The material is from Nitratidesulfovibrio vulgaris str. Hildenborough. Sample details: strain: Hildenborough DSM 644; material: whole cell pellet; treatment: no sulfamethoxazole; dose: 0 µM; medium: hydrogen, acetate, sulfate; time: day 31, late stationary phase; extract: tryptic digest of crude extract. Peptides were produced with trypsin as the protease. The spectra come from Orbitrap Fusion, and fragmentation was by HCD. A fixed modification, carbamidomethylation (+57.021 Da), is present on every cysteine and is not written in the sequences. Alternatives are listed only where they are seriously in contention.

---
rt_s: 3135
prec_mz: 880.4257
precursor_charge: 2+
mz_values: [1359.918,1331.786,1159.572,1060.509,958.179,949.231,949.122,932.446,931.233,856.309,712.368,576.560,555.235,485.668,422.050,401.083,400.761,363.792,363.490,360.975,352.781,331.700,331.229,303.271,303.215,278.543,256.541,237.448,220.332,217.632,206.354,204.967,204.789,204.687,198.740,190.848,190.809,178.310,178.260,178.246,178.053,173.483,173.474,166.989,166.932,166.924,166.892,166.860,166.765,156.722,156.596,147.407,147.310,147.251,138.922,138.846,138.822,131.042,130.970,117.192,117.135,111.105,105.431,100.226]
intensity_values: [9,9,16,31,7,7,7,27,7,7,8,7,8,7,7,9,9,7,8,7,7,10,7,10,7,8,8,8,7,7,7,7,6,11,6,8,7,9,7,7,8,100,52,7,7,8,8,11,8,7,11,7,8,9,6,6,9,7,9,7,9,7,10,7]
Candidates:
- TLADEAVQGSGLGEDAAR 0.60
- anything else 0.40
Neutral mass: 1758.837 Da
Annotation: y10 = 932.446, y11 +Q = 1060.509, y12 +V = 1159.572